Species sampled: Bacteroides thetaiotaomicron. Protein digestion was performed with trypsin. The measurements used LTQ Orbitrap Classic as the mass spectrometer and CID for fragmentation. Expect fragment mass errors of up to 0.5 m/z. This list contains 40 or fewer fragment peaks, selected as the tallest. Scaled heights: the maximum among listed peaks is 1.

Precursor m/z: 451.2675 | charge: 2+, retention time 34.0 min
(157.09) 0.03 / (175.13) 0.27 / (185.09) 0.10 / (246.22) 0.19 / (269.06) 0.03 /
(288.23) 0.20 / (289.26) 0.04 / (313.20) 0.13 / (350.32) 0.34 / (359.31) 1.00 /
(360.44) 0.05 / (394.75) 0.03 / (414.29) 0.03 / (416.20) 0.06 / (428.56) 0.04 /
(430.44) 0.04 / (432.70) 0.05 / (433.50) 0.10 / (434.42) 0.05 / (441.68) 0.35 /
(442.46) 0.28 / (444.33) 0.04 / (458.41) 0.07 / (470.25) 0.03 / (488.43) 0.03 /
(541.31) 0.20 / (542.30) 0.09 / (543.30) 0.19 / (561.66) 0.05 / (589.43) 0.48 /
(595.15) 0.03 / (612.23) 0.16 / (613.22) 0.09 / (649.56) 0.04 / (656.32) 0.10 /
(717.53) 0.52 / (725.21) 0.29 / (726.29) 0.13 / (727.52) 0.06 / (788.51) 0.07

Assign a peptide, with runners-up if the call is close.
IAQMVIAR [confident, 99%]

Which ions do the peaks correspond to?
* 359.31 = y3
* 717.53 = y6
* 589.43 = y5
* 175.13 = y1
* 543.30 = b5
* 246.22 = y2
* 313.20 = b3
* 656.32 = b6
* 185.09 = b2
* 788.51 = y7
* 458.41 = y4
* 727.52 = b7
* 360.44 = y3 isotope
* 444.33 = b4
* 394.75 = y7++

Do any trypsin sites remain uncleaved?
There are none.

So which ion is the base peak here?
m/z 359.31: y3, the last 3 residues (IAR), charge 1+.